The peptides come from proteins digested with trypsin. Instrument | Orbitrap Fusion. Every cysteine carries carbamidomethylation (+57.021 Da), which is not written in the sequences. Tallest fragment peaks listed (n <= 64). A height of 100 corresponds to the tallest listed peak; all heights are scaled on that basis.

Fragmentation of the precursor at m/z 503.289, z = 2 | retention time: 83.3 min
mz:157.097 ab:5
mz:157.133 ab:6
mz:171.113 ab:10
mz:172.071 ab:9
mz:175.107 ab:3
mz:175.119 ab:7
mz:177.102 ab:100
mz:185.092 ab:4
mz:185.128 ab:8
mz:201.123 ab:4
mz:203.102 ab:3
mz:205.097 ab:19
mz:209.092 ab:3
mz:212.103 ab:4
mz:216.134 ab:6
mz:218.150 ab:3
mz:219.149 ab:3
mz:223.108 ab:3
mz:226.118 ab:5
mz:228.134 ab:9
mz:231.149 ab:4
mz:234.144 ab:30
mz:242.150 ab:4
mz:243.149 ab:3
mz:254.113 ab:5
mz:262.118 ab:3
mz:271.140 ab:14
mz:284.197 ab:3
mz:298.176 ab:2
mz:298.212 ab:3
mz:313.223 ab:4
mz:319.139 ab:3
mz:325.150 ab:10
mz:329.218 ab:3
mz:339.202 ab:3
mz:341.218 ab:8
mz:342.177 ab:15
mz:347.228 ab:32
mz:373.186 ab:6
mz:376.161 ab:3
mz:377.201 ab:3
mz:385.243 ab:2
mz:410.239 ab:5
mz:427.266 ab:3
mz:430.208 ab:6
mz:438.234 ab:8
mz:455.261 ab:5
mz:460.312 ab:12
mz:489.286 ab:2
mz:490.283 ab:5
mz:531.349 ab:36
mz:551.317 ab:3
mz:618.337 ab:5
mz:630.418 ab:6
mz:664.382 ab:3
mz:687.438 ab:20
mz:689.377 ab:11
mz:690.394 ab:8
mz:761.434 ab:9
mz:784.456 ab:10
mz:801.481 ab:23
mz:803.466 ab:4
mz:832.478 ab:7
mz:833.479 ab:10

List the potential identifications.
1. GFNGVAILSK (very strong)

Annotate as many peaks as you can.
177.102 = a2; 531.349 = y5; 347.228 = y3; 234.144 = y2; 801.481 = y8; 687.438 = y7; 205.097 = b2; 342.177 = internal NGVA; 271.140 = internal NGV; 460.312 = y4; 784.456 = y8-NH3; 171.113 = internal VA; 228.134 = internal GVA; 172.071 = internal NG; 341.218 = internal GVAI; 185.128 = internal AI; 630.418 = y6; 157.133 = internal AI-CO; 216.134 = y2-H2O; 157.097 = internal GV; 201.123 = internal LS; 262.118 = internal FN; 329.218 = y3-H2O; 376.161 = b4; 319.139 = b3; 284.197 = internal VAI; 298.212 = internal AIL; 385.243 = internal AILS

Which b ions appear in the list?
b2, b3 and b4.

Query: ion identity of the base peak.
The ion a2 accounts for m/z 177.102: the first 2 residues (GF), charge 1+, minus CO.